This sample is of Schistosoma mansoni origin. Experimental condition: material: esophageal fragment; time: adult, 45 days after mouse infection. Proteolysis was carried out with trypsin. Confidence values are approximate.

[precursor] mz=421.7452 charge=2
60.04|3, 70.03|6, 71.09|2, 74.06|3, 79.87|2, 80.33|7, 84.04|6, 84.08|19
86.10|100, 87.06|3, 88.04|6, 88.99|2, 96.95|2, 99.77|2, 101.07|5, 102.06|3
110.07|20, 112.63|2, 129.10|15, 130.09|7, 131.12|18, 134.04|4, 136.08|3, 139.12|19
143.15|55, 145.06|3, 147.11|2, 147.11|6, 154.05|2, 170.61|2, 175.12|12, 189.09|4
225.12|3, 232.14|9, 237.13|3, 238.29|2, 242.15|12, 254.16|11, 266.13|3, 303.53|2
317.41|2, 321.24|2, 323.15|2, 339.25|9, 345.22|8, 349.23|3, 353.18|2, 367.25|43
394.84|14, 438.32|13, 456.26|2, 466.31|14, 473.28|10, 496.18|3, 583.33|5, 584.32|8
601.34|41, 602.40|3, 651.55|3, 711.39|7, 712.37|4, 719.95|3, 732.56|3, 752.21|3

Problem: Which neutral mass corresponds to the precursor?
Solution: 841.476 Da, found by subtracting 1.00728 from the m/z and multiplying the difference by 2.

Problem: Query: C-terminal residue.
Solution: Arginine (R)

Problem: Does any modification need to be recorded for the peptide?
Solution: The answer is no.

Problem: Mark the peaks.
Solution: 175.12 y1 +R, 232.14 y2 +G, 345.22 y3 +I, 473.28 y4 +Q, 601.34 y5 +Q, 242.15 b2 +LQ, 456.26 y4-NH3, 584.32 y5-NH3, 712.37 y6-NH3, 225.12 b2-NH3, 353.18 b3-NH3, 84.04 Imm-Q-NH3, 86.10 Imm-L/I, 101.07 Imm-Q

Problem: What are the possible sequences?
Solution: LQQQIGR
Probability: 99%

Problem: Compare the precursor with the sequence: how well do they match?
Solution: Against the calculated m/z of 421.7458, the error is -1.4 ppm.

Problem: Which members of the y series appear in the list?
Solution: y1, y2, y3, y4 and y5.

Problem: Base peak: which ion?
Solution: m/z 86.10 is identified as Imm-L/I, representing the immonium ion of leucine or isoleucine.

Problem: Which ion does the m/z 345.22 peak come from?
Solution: At m/z 345.22: y3, corresponding to the last 3 residues (IGR), charge 1+.